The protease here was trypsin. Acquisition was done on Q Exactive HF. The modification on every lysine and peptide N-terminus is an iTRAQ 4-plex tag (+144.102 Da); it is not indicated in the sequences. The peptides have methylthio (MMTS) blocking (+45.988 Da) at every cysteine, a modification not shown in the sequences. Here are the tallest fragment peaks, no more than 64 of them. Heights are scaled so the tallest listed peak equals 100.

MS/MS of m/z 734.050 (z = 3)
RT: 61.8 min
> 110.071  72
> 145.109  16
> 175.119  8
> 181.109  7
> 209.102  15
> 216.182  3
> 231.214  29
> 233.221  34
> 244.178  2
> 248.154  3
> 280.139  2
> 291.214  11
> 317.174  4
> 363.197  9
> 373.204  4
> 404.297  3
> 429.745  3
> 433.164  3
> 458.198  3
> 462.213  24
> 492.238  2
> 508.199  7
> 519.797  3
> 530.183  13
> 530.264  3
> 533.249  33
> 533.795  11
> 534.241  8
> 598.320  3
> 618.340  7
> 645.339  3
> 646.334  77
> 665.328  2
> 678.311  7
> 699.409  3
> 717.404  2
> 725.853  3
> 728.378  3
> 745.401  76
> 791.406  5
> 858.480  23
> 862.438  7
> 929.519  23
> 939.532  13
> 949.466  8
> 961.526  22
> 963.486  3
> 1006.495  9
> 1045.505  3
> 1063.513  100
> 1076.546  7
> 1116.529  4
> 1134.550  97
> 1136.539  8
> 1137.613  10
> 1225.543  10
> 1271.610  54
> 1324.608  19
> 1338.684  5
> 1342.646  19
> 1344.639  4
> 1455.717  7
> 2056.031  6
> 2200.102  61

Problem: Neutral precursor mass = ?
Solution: 2199.128 Da, which is the difference m/z − 1.00728 multiplied by 3.

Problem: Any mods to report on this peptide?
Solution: No reportable modification.

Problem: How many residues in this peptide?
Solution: Its length is 20 residues.

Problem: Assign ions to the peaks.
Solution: {"y1": 175.119, "y3": 363.197, "y4": 492.238, "y5": 678.311, "y6": 791.406, "y7": 862.438, "y8": 949.466, "y9": 1006.495, "y10": 1063.513, "y11": 1134.550, "y12": 1271.610, "y13": 1342.646, "y14": 1455.717, "y14^2": 728.378, "b3": 462.213, "b4": 533.249, "b5": 646.334, "b6": 745.401, "b7": 858.480, "b8": 929.519, "b9^2": 533.795, "b10": 1137.613, "b13": 1338.684, "y10-18": 1045.505, "y11-18": 1116.529, "a1": 248.154, "a5": 618.340, "a6": 717.404, "int. AH-28": 181.109, "int. AH": 209.102, "int. AHA": 280.139, "Imm-H": 110.071, "cleaved tag": 145.109}

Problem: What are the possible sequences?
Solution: MADALVIAHAGGSALWESTR - confident, 99%

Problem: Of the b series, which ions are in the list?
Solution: b3, b4, b5, b6, b7, b8, b9, b10 and b13.

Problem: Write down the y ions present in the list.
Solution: y1, y3, y4, y5, y6, y7, y8, y9, y10, y11, y12, y13 and y14.

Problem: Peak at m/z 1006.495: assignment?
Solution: m/z 1006.495 corresponds to y9, i.e. the last 9 residues (GSALWESTR), charge 1+.